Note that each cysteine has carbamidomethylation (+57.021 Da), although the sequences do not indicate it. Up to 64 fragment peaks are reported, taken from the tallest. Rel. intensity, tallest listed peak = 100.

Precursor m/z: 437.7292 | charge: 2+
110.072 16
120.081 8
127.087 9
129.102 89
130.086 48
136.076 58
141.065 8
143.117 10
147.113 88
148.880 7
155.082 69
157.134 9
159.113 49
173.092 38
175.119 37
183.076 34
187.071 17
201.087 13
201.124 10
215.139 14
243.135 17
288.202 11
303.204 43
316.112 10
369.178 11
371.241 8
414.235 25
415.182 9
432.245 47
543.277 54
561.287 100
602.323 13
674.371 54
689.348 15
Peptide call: EALEEGVK 99%
Modified residues: none; Calculated mass: 873.4444 Da; Backbone bonds with an ion: 5 of 7; Order not shown by the fragments: E1-A2, G6-V7
Marked peaks: y1 = 147.113 | y3 = 303.204 | y4 = 432.245 | y5 = 561.287 | y6 = 674.371 | b2 = 201.087 | y1-H2O = 129.102 | y1-NH3 = 130.086 | y4-H2O = 414.235 | y5-H2O = 543.277 | b2-H2O = 183.076 | a2 = 173.092 | int EG = 187.071 | int LE-CO = 215.139 | int LE = 243.135 | int EEG = 316.112 | int EEGV = 415.182

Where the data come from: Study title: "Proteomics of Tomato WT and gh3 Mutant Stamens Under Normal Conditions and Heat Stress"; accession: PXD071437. The sample under study is from Solanum lycopersicum. Conditions of this sample: strain: Micro-Tom; material: stamens from 10 mm floral buds. Peptides were produced with trypsin as the protease. What were the spectra measured on? Q Exactive.